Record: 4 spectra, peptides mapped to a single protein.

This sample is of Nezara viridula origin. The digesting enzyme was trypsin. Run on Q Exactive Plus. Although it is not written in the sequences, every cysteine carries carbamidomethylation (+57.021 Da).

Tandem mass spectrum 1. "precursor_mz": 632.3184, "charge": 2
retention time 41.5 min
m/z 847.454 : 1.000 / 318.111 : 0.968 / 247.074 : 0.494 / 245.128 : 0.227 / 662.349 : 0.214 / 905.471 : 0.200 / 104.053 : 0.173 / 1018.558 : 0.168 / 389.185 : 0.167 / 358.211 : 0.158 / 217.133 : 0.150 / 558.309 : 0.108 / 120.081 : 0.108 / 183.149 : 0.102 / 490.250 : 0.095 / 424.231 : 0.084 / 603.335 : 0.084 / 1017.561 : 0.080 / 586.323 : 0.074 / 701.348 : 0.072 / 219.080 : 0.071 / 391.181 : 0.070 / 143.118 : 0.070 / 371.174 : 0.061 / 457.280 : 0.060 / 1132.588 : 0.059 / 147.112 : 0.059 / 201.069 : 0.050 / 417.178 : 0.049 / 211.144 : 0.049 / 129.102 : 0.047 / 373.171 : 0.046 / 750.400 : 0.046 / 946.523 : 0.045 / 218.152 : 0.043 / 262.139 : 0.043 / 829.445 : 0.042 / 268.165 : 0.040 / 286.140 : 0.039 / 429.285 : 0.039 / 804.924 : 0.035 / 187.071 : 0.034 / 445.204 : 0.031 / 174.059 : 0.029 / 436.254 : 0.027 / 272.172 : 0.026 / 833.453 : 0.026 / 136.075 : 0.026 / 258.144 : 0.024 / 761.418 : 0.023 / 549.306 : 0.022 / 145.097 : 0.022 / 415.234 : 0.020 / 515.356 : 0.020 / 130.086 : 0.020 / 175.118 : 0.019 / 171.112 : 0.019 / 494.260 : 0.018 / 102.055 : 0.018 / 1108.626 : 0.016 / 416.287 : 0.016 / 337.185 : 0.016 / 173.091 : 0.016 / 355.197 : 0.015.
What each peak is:
m/z 147.112: y1 +K
m/z 262.139: y2 +D
m/z 391.181: y3 +E
m/z 490.250: y4 +V
m/z 603.335: y5 +L
m/z 750.400: y6 +F
m/z 847.454: y7 +P
m/z 424.231: y7(2+)
m/z 946.523: y8 +V
m/z 1017.561: y9 +A
m/z 1132.588: y10 +D
m/z 247.074: b2 +MD
m/z 318.111: b3 +A
m/z 417.178: b4 +V
m/z 129.102: y1-H2O
m/z 130.086: y1-NH3
m/z 373.171: y3-H2O
m/z 829.445: y7-H2O
m/z 219.080: a2
m/z 389.185: a4
m/z 143.118: internal AV-CO
m/z 171.112: internal AV
m/z 187.071: internal DA
m/z 268.165: internal AVP
m/z 286.140: internal DAV
m/z 457.280: internal VPFL
m/z 586.323: internal PFLVE
m/z 701.348: internal PFLVED
m/z 102.055: E immonium
m/z 104.053: M immonium
m/z 120.081: F immonium
Proposed peptide: MDAVPFLVEDK [secure, 99%]
Apparently also in the isolation window: FPLGSVPAFEAK/2 at m/z 631.84, with b2 245.128, b3 358.211, b4 415.234, y4 494.260, y6 662.349, y7 761.418, y9 905.471, y10 1018.558

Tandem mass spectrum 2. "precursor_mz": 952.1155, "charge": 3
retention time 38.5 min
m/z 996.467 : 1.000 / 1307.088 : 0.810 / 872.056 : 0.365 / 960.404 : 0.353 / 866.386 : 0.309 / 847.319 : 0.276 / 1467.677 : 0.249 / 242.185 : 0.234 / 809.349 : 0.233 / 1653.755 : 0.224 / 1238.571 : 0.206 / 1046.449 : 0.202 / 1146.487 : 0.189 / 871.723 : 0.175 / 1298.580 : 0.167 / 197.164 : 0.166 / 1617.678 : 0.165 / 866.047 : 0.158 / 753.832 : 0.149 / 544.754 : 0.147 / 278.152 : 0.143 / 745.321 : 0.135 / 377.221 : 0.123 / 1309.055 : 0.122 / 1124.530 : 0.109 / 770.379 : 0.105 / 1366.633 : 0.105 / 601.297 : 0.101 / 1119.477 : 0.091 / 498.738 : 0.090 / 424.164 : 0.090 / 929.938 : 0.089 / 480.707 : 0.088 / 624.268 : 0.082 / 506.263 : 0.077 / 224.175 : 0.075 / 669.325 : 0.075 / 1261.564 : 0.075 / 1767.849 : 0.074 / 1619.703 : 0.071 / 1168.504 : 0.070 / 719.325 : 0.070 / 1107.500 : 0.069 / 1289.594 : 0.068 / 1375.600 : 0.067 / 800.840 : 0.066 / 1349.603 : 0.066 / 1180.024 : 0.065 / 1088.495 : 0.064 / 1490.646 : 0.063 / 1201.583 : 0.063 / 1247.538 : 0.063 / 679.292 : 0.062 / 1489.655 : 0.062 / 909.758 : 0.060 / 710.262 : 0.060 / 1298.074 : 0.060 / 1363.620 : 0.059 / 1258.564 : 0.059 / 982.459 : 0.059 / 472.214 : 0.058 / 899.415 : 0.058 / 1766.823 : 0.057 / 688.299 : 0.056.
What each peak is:
m/z 278.152: y2 +MK
m/z 377.221: y3 +V
m/z 506.263: y4 +E
m/z 669.325: y5 +Y
m/z 770.379: y6 +T
m/z 899.415: y7 +E
m/z 996.467: y8 +P
m/z 498.738: y8(2+)
m/z 1124.530: y9 +Q
m/z 1238.571: y10 +N
m/z 1366.633: y11 +Q
m/z 1467.677: y12 +T
m/z 1653.755: y13 +W
m/z 1766.823: y14 +I
m/z 1258.564: y20(2+)
m/z 1307.088: y21(2+) +P
m/z 871.723: y21(3+)
m/z 1363.620: y22(2+) +I
m/z 242.185: b2 +KI
m/z 1088.495: b9
m/z 544.754: b9(2+)
m/z 1201.583: b10 +I
m/z 601.297: b10(2+)
m/z 929.938: b15(2+)
m/z 1107.500: y9-NH3
m/z 1349.603: y11-NH3
m/z 1298.074: y21-H2O(2+)
m/z 1298.580: y21-NH3(2+)
m/z 224.175: b2-H2O
m/z 472.214: internal TQNQ
m/z 710.262: internal PGTCMY
m/z 719.325: internal PETYEV
m/z 872.056: y21(3+)+i
Proposed peptide: KIPGTCMYHIWTQNQPETYEVMK [secure, 99%]

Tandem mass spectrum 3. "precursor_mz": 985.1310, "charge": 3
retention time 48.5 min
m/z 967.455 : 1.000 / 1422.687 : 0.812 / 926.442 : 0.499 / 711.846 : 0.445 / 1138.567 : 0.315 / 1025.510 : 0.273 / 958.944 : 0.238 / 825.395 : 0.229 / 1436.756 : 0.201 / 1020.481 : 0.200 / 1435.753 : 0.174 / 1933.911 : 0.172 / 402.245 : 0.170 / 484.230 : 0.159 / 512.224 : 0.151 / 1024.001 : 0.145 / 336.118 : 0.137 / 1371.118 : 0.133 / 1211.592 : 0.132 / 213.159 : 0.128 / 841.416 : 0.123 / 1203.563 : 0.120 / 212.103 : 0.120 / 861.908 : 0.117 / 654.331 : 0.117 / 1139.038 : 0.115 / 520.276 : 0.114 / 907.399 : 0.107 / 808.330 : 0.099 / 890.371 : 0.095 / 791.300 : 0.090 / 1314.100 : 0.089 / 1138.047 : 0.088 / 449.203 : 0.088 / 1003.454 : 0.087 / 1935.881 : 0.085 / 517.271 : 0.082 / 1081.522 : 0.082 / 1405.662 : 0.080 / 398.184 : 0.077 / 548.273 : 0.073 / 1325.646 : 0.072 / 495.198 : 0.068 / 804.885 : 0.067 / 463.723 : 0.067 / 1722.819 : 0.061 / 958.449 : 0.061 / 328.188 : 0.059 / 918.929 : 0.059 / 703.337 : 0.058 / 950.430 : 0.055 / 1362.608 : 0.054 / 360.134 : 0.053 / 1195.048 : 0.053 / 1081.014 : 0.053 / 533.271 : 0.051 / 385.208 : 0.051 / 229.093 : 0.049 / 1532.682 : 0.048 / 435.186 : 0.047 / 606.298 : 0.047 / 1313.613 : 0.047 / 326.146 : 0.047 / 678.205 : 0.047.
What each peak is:
m/z 402.245: y3 +NLR
m/z 517.271: y4 +D
m/z 654.331: y5 +H
m/z 825.395: y7 +GN
m/z 926.442: y8 +T
m/z 463.723: y8(2+)
m/z 1025.510: y9 +V
m/z 1211.592: y10 +W
m/z 606.298: y10(2+)
m/z 1325.646: y11 +N
m/z 1422.687: y12 +P
m/z 711.846: y12(2+)
m/z 804.885: y13(2+) +W
m/z 1722.819: y15 +GG
m/z 861.908: y15(2+)
m/z 918.929: y16(2+) +N
m/z 1933.911: y17 +P
m/z 967.455: y17(2+)
m/z 1024.001: y18(2+) +L
m/z 1081.014: y19(2+) +N
m/z 1138.047: y20(2+) +N
m/z 1203.563: y21(2+) +M
m/z 1313.613: y23(2+) +GY
m/z 1371.118: y24(2+) +D
m/z 213.159: b2 +IV
m/z 328.188: b3 +D
m/z 385.208: b4 +G
m/z 548.273: b5 +Y
m/z 907.399: b8 +MNN
m/z 1020.481: b9 +L
m/z 1405.662: y12-NH3
m/z 703.337: y12-NH3(2+)
m/z 958.449: y17-H2O(2+)
m/z 958.944: y17-NH3(2+)
m/z 1195.048: y21-NH3(2+)
m/z 1362.608: y24-NH3(2+)
m/z 890.371: b8-NH3
m/z 1003.454: b9-NH3
m/z 520.276: a5
m/z 212.103: internal PN
m/z 229.093: internal NN
m/z 326.146: internal PNGG
m/z 336.118: internal DGY
m/z 360.134: internal MNN
m/z 398.184: internal WPN
m/z 435.186: internal VDGY
m/z 512.224: internal PNGGW
m/z 1081.522: y19(2+)+i
Proposed peptide: IVDGYMNNLPNGGWPNWVTGNHDNLR [secure, 99%]

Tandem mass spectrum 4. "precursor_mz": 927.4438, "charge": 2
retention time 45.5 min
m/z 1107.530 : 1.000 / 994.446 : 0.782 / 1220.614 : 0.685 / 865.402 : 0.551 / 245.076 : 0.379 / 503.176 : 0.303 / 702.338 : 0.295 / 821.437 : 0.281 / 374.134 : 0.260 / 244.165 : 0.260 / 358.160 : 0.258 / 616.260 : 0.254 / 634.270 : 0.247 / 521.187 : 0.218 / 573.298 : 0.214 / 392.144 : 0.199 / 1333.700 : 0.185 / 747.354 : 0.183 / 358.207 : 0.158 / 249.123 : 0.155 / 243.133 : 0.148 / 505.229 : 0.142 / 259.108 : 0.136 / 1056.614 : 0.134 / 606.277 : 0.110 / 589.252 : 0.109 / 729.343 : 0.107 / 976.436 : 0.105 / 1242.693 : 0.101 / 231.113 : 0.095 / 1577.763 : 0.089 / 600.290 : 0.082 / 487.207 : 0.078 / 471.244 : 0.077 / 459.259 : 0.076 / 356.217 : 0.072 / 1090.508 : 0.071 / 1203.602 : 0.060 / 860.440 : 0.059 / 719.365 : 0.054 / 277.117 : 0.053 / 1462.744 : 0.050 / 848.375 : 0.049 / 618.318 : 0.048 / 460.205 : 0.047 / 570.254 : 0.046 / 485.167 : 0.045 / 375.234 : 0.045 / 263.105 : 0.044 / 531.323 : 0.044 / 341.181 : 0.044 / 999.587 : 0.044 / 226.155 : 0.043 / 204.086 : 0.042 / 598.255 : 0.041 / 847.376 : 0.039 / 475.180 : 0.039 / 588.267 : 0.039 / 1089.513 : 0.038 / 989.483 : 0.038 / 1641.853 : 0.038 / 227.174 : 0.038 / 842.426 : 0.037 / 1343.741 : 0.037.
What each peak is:
m/z 244.165: y2 +PK
m/z 358.207: y3 +N
m/z 459.259: y4 +T
m/z 573.298: y5 +N
m/z 702.338: y6 +E
m/z 865.402: y7 +Y
m/z 994.446: y8 +E
m/z 1107.530: y9 +L
m/z 1220.614: y10 +L
m/z 1333.700: y11 +L
m/z 1462.744: y12 +E
m/z 1577.763: y13 +D
m/z 277.117: b2 +EF
m/z 392.144: b3 +D
m/z 521.187: b4 +E
m/z 634.270: b5 +L
m/z 747.354: b6 +L
m/z 860.440: b7 +L
m/z 989.483: b8 +E
m/z 226.155: y2-H2O
m/z 341.181: y3-NH3
m/z 848.375: y7-NH3
m/z 976.436: y8-H2O
m/z 1089.513: y9-H2O
m/z 1090.508: y9-NH3
m/z 259.108: b2-H2O
m/z 374.134: b3-H2O
m/z 503.176: b4-H2O
m/z 616.260: b5-H2O
m/z 729.343: b6-H2O
m/z 842.426: b7-H2O
m/z 249.123: a2
m/z 606.277: a5
m/z 227.174: internal LL
m/z 243.133: internal EL
m/z 245.076: internal DE
m/z 356.217: internal ELL
m/z 358.160: internal DEL
m/z 471.244: internal DELL
m/z 505.229: internal FDEL
Proposed peptide: EFDELLLEYENTNPK [secure, 99%]

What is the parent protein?
alpha-glucosidase (NEZAVI_LOCUS11507, A0A9P0MRX4).

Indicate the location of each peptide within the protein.
MDAVPFLVEDK (229-239), KIPGTCMYHIWTQNQPETYEVMK (253-275), EFDELLLEYENTNPK (276-290), IVDGYMNNLPNGGWPNWVTGNHDNLR (334-359).

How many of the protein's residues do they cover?
A total of 75 of 562 residues (13%).